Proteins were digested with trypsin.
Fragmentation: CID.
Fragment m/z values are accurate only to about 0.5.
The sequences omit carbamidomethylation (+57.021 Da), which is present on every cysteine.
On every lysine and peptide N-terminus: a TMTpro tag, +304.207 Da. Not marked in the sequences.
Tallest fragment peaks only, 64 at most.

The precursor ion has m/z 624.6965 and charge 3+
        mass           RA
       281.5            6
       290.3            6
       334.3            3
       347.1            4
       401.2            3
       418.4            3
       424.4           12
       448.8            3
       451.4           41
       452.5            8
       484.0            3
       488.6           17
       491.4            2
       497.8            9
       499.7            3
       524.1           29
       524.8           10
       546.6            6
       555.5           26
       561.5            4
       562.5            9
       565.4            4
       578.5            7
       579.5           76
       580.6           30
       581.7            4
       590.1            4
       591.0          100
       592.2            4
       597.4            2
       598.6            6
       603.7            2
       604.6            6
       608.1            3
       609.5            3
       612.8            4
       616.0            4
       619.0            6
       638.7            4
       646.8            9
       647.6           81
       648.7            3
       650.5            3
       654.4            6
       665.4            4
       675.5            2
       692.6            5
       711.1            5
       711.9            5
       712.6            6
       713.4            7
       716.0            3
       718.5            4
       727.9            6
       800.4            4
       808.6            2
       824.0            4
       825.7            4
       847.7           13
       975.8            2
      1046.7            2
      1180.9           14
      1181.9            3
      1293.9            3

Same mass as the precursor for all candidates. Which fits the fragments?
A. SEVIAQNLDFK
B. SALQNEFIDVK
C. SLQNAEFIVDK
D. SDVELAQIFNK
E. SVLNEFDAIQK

Option E. Counting the matched b and y ions gives 4 for A, 3 for B, 2 for C, 4 for D and 11 for E.

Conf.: 99%
Peak labels: y(1) = 451.4, y(2) = 579.5, y(2)++ = 290.3, y(3) = 692.6, b(2) = 491.4, b(3) = 604.6, b(4) = 718.5, b(5) = 847.7, b(5)++ = 424.4, b(6)++ = 497.8, b(7)++ = 555.5, b(8) = 1180.9, b(8)++ = 591.0, b(9) = 1293.9, b(9)++ = 647.6, y(2)-H2O = 561.5, y(2)-NH3 = 562.5, y(1) iso1 = 452.5, y(2) iso1 = 580.6, b(8) iso1 = 1181.9